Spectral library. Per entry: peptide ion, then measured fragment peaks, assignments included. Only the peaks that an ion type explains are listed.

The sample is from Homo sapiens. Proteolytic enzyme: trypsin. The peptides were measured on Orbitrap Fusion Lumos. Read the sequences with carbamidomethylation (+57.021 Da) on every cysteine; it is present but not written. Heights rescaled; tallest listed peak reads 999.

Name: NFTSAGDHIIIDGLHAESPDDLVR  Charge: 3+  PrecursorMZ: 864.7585
175.119:355 (y1)|234.124:999 (a2)|262.119:503 (b2)|363.166:157 (b3)|387.273:284 (y3)
502.299:268 (y4)|569.780:335 (y10^2)|654.841:212 (y12^2)|712.355:352 (y13^2)|714.380:324 (y6)
777.735:232 (y22^3)|801.415:482 (y7)|825.423:169 (y15^2)|912.448:144 (y8-H2O)|930.461:743 (y8)
943.441:163 (b9)|950.497:209 (y17^2)|988.506:584 (b19^2)|1001.500:925 (y9)|1036.542:230 (y19^2)
1056.519:254 (b10)|1115.568:262 (y21^2)|1138.566:399 (y10)|1166.098:313 (y22^2)|1166.597:491 (y22^2 iso1)
1284.640:260 (b12)|1308.667:315 (y12)|1423.690:221 (y13)|1454.747:240 (b14)|1536.787:247 (y14)
1649.867:236 (y15)
Match probability: 0.99

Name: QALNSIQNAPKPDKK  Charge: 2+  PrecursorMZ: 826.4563
147.112:618 (y1)|200.102:529 (b2)|313.185:591 (b3)|487.279:999 (y4)|712.428:753 (y6)
762.418:613 (y14^2)|817.937:997 (prec-NH3^2)|1225.674:659 (y11)|1322.683:950 (y12-NH3)|1339.736:941 (y12)
Match probability: 0.99

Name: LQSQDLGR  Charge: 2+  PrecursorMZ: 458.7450
101.070:47 (immonium Q)|158.092:36 (y1-NH3)|175.118:148 (y1)|216.098:35 (int(QS))|225.122:97 (b2-NH3)
232.139:70 (y2)|242.149:182 (b2)|328.199:27 (y3-NH3)|345.224:206 (y3)|393.198:137 (y7-H2O^2)
571.284:30 (y5-NH3)|588.311:85 (y5)|675.341:999 (y6)|786.374:224 (y7-NH3)|803.406:87 (y7)
Match probability: 0.99